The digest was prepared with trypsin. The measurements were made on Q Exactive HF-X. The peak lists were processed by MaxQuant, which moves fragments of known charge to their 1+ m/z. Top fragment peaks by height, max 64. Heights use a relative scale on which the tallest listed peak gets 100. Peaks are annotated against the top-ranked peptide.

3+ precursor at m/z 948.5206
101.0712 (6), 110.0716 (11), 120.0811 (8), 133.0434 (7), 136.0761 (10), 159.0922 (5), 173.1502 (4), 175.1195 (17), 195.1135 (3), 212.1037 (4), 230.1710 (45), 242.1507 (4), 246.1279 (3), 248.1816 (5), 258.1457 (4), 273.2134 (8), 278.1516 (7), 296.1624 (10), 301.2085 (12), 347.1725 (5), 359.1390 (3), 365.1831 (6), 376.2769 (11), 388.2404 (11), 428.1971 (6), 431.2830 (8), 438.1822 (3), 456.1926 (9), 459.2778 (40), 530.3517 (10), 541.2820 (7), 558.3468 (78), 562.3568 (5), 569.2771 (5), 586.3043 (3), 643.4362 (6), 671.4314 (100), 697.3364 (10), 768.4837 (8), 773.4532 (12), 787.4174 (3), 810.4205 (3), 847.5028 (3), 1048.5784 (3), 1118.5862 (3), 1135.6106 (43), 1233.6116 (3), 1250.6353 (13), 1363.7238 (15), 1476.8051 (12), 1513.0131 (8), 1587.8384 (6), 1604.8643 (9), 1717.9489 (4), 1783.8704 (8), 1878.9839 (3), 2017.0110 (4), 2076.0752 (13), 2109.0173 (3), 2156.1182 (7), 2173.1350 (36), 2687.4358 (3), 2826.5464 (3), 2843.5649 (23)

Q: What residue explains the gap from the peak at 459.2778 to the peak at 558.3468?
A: Spacing 99.0690 -> valine (V), residue mass 99.0684.

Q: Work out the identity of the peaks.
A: y1 +R = 175.1195 | y4 +WK[TMT6plex]E = 847.5028 | y6 +SN = 1048.5784 | y7 +S = 1135.6106 | y8 +D = 1250.6353 | y9 +L = 1363.7238 | y10 +L = 1476.8051 | y11 +Q = 1604.8643 | y12 +I = 1717.9489 | y15 +PTC[Carbamidomethyl] = 2076.0752 | y16 +P = 2173.1350 | b1 +[TMT6plex]-A = 301.2085 | b2 +S = 388.2404 | b3 +A = 459.2778 | b4 +V = 558.3468 | b5 +L = 671.4314 | b6 +P = 768.4837 | y7-NH3 = 1118.5862 | y8-NH3 = 1233.6116 | y11-NH3 = 1587.8384 | y16-NH3 = 2156.1182 | a1 = 273.2134 | a3 = 431.2830 | a4 = 530.3517 | a5 = 643.4362 | p = 2843.5649 | PP internal = 195.1135 | IQ internal = 242.1507 | SAV internal = 258.1457 | PPT-H2O internal = 278.1516 | PPT internal = 296.1624 | PTC[Carbamidomethyl] internal = 359.1390 | PPTC[Carbamidomethyl] internal = 456.1926 | PPTC[Carbamidomethyl]I internal = 569.2771 | PPTC[Carbamidomethyl]IQ internal = 697.3364 | imm. Q = 101.0712 | imm. C(cam) = 133.0434 | imm. W = 159.0922 | cleaved tag = 230.1710

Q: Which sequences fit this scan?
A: [TMT6plex]-ASAVLPPTC[Carbamidomethyl]IQLLDSSNWK[TMT6plex]ER (prob. 99%)

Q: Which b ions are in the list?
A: b1, b2, b3, b4, b5 and b6.

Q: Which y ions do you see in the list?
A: y1, y4, y6, y7, y8, y9, y10, y11, y12, y15 and y16.

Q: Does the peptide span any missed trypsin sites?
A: The peptide has 1, after K19.

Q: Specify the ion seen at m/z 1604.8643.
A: The m/z 1604.8643 peak is y11, meaning the last 11 residues (QLLDSSNWKER), charge 1+.